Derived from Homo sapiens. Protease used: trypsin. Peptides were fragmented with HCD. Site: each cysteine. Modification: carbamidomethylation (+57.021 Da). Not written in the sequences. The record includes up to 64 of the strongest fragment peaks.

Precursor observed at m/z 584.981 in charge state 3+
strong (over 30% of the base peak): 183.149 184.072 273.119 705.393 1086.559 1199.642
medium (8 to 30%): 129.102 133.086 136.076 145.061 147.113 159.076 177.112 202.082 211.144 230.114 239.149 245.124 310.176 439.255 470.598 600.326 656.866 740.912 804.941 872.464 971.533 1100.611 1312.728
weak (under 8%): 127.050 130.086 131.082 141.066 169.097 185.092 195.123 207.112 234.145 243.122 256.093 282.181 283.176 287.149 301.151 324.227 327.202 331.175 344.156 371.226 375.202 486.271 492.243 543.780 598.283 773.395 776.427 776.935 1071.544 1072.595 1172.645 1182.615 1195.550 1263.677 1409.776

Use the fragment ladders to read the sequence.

A precursor at m/z 584.981 with charge 3+ means a neutral mass of 1751.921 Da.

y series, C-terminal end first, starting from the mass of water plus a proton (19.018):
y1 147.113: +128.095 = K
y2 310.176: +163.063 = Y
y(n) 773.395: +463.219 = an open gap
y(n) 872.464: +99.069 = V
y(n) 971.533: +99.069 = V
y(n) 1086.559: +115.026 = D
y(n) 1199.642: +113.083 = L/I
y(n) 1312.728: +113.086 = L/I
y(n) 1409.776: +97.048 = P
Going from the last y ion to the whole peptide (MH+): 343.15 = an open gap

Beginning at a proton (1.007), read the b ions from the N-terminus:
b(n) 145.061: +144.054 = a gap consistent with G + S
b(n) 202.082: +57.021 = G
b(n) 273.119: +71.037 = A
b(n) 344.156: +71.037 = A

Putting the steps together: (144.054 Da)GAAPLLDVV(463.219 Da)YK. This is not a full sequence. L is written for L/I.

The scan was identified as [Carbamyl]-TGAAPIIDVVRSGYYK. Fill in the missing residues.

144.054 Da is [Carbamyl]-T, whose residues add up to 144.053.
463.219 Da is RSGY, whose residues add up to 463.218.
Its calculated mass is 1751.921 Da, and the precursor gives 1751.921.

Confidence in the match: very high
Fragment ions: 147.11: y1 +K, 310.18: y2 +Y, 773.40: y6, 872.46: y7 +V, 971.53: y8 +V, 486.27: y8^2, 1086.56: y9 +D, 543.78: y9^2, 1199.64: y10 +I, 600.33: y10^2, 1312.73: y11 +I, 656.87: y11^2, 1409.78: y12 +P, 705.39: y12^2, 740.91: y13^2 +A, 776.43: y14^2 +A, 804.94: y15^2 +G, 145.06: b1 +[Carbamyl]-T, 202.08: b2 +G, 273.12: b3 +A, 344.16: b4 +A, 129.10: y1-H2O, 130.09: y1-NH3, 1182.62: y10-NH3, 184.07: b2-H2O, 1263.68: b13-NH3, 245.12: a3, 169.10: internal AP, 183.15: internal PI-CO, 211.14: internal PI, 282.18: internal API, 324.23: internal PII, 439.26: internal PIID, 136.08: immonium Y, 776.94: y14^2 13C